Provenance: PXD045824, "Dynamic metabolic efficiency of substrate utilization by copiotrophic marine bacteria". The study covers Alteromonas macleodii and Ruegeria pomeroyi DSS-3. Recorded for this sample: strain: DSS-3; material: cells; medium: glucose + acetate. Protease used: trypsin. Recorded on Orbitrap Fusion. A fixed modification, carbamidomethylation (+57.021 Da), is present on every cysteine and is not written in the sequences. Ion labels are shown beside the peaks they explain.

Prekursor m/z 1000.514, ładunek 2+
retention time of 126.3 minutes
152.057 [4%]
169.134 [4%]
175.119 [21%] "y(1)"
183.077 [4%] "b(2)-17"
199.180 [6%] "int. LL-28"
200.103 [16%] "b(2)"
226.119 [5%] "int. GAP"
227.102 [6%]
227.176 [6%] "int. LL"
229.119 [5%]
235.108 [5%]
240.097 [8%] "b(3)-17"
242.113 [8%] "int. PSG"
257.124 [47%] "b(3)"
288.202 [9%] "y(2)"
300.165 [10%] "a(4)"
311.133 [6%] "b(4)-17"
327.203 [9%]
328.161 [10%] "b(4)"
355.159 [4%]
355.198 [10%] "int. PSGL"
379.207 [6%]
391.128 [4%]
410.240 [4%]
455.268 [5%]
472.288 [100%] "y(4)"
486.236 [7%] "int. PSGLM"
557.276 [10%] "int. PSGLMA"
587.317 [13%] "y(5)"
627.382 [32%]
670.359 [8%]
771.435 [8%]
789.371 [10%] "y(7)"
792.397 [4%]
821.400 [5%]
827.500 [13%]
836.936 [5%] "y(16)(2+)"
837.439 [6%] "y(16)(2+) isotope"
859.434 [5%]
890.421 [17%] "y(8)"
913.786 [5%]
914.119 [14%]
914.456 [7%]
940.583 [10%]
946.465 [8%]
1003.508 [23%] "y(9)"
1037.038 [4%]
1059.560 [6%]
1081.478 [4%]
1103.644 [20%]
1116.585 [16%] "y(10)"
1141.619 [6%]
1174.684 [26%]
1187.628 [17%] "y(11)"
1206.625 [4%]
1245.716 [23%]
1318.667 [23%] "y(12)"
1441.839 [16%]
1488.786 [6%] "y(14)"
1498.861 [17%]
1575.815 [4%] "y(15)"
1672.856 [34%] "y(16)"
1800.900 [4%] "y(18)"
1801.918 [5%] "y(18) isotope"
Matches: {"AQGAPSGLMALLTSDDPSLR": "99%"}
Modified residues: none | Elemental formula: C84H142N24O30S | Cleavages seen: 15 of 19 | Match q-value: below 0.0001 | Protein: Trimethylamine-oxide aldolase (tdm, Q5LT52) | Location: 83-102 | Neutral mass: 1999.013 Da